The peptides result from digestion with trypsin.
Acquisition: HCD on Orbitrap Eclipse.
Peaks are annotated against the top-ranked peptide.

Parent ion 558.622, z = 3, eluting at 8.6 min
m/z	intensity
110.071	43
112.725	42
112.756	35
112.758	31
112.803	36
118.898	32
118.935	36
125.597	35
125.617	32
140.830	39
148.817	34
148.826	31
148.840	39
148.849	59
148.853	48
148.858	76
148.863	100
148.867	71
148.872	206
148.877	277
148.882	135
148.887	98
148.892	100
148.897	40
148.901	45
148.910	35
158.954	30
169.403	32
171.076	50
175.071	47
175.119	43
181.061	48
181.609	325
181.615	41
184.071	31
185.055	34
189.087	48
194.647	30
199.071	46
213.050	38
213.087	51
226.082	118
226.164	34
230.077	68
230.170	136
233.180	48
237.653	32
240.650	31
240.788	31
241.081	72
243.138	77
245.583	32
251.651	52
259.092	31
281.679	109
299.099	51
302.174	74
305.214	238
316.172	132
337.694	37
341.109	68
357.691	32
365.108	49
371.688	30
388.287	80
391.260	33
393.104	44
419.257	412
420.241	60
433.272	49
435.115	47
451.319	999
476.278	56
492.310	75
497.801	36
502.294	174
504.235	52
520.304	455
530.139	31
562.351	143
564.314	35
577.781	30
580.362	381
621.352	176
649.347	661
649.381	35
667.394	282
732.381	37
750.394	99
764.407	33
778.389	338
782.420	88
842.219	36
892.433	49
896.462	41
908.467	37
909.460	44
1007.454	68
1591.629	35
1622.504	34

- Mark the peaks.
  y1²⁺ 226.16
internal ND 230.08
internal EE-H2O 241.08
internal EE 259.09
y2-H2O²⁺ 281.68
intact tag 305.21
a1 391.26
b1 419.26
y1 451.32
a2 492.31
b2-H2O 502.29
b2 520.30
y2-H2O 562.35
y7²⁺ 577.78
y2 580.36
a3 621.35
b3 649.35
y3-H2O 649.38
y3 667.39
a4 750.39
y4-H2O 764.41
b4 778.39
y4 782.42
b5 892.43
y5 896.46
b6 1007.45

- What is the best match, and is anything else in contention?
  [TMTpro]-NTEENDSEK[TMTpro] [secure, 99%]

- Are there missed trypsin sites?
  Count: 0.